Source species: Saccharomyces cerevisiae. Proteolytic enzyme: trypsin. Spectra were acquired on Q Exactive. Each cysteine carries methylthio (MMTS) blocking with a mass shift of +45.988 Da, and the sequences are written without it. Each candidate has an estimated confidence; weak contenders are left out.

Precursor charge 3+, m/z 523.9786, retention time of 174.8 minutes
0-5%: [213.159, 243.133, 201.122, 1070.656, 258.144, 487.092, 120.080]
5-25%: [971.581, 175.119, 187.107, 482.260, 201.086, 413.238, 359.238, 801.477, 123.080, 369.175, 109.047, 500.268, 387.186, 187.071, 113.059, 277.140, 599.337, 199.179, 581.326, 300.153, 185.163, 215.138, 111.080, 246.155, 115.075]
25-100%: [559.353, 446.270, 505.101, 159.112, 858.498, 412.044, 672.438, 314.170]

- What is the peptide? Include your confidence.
  SVAELVIGEIISLAR
Confidence in the match: 99%
Not ruled out: none in contention

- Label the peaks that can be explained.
  m/z 159.112: a2
m/z 175.119: y1
m/z 185.163: internal LV-CO
m/z 187.071: internal GE
m/z 187.107: b2
m/z 201.086: internal AE
m/z 201.122: internal IS
m/z 213.159: internal LV
m/z 215.138: internal EL-CO
m/z 243.133: internal EL
m/z 246.155: y2
m/z 258.144: b3
m/z 300.153: internal VAE
m/z 314.170: internal AEL
m/z 359.238: y3
m/z 369.175: b4-H2O
m/z 387.186: b4
m/z 413.238: internal VAEL
m/z 446.270: y4
m/z 482.260: b5-H2O
m/z 500.268: b5
m/z 559.353: y5
m/z 581.326: b6-H2O
m/z 599.337: b6
m/z 672.438: y6
m/z 801.477: y7
m/z 858.498: y8
m/z 971.581: y9
m/z 1070.656: y10

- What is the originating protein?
  D-3-phosphoglycerate dehydrogenase 2 (SER33, P40510), residues 158 to 172.

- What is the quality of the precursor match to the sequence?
  m/z (calc) = 523.9785; error = +0.1 ppm.

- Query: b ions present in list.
  b2, b3, b4, b5 and b6.